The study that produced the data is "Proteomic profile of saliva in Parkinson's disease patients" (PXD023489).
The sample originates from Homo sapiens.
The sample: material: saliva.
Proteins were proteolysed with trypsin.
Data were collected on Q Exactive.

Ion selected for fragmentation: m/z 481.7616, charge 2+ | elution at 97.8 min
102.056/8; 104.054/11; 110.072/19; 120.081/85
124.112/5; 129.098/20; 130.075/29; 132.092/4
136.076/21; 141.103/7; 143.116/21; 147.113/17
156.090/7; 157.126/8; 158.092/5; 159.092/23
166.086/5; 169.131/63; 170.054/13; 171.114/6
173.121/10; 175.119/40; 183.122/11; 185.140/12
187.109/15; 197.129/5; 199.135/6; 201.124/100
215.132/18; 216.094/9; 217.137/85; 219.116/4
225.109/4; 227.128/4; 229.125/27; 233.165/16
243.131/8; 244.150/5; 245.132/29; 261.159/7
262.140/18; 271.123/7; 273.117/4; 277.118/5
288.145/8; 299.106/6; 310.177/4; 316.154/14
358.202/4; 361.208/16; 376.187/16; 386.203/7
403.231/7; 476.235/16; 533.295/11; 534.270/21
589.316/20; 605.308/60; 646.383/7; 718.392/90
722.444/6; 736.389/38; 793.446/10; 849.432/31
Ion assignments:
175.119,y1
403.231,y3
534.270,y4
605.308,y5
718.392,y6
849.432,y7
245.132,b2
158.092,y1-NH3
273.117,y2-NH3
386.203,y3-NH3
217.137,a2
104.054,imm(M)
Ranked matches:
- IMIAMLDR	secure, 99%
Modified residues: none; Calculated monoisotopic mass: 961.5089 Da